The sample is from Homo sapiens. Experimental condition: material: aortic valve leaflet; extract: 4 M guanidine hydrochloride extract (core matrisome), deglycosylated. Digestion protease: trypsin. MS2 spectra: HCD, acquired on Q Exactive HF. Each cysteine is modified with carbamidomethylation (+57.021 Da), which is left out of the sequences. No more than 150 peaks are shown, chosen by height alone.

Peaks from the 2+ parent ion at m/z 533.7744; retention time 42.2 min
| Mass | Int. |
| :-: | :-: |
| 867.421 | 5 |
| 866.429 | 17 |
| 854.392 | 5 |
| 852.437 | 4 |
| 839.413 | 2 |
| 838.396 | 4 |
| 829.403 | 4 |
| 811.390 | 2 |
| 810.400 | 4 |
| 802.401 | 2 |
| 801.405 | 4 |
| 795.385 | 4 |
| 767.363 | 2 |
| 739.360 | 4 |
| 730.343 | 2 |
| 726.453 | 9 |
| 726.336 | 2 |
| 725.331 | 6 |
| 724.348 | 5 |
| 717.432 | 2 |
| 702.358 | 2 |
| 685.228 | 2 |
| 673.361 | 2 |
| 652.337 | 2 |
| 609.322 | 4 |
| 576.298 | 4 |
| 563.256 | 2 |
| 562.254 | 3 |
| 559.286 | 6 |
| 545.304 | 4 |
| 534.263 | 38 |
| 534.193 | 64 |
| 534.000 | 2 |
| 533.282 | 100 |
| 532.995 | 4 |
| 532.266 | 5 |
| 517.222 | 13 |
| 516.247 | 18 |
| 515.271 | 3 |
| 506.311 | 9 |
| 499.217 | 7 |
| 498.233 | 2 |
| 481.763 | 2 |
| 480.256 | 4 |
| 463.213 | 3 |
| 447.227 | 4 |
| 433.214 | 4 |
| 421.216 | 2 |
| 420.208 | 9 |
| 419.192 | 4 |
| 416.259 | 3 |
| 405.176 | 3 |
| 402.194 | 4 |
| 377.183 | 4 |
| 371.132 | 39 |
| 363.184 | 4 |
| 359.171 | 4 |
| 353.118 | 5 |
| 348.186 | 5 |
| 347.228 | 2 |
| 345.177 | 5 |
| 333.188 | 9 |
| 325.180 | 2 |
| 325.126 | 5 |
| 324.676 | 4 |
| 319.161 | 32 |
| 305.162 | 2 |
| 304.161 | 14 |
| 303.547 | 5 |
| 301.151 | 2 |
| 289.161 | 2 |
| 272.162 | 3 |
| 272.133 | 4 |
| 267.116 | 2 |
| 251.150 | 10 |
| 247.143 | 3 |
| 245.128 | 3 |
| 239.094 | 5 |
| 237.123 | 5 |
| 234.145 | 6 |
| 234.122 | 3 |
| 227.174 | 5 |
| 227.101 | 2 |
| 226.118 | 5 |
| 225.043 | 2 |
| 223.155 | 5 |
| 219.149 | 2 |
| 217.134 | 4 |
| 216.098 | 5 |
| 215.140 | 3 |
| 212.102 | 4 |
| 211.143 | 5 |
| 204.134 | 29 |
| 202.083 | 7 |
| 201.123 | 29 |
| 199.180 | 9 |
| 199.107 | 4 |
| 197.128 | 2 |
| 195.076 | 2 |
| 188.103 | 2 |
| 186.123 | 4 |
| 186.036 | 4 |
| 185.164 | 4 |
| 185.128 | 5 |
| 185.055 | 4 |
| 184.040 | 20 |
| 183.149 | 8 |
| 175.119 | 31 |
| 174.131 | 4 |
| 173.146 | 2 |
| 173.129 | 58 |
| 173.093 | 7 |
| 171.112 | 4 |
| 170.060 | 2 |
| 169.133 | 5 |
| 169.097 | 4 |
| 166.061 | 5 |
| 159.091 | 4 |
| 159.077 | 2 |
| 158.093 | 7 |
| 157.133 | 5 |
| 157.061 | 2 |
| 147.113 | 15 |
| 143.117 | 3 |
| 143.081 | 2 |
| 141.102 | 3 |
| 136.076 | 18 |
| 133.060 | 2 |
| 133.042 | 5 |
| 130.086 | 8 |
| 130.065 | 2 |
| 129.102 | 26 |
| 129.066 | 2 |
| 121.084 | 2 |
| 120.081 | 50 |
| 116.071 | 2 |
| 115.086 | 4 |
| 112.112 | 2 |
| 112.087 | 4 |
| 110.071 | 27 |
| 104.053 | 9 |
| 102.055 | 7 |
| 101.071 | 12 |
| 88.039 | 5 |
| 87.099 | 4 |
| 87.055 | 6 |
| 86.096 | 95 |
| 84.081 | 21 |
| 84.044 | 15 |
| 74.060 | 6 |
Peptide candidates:
- SLAADFVESK | 95%
Formula: C47H75N11O17
Monoisotopic mass: 1065.5342 Da
Intensity explained: 30%
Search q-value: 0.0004
Protein: Albumin (ALB, P02768)
Position in protein: 328-337
Protein's organism: Homo sapiens
Peptide ends: one end was not made by the enzyme
Ions assigned: 84.04: E-H2O immonium, 84.08: K-NH3 immonium, 86.10: L/I immonium, 87.10: L/I immonium isotope, 88.04: D immonium, 102.06: E immonium, 120.08: F immonium, 121.08: F immonium isotope, 129.10: y1-H2O, 130.09: y1-NH3, 147.11: y1, 173.13: a2, 174.13: a2 isotope, 201.12: b2, 234.15: y2, 272.16: b3, 345.18: y3-H2O, 363.18: y3, 405.18: int(AADF), 609.32: y5, 724.35: y6, 795.39: y7, 866.43: y8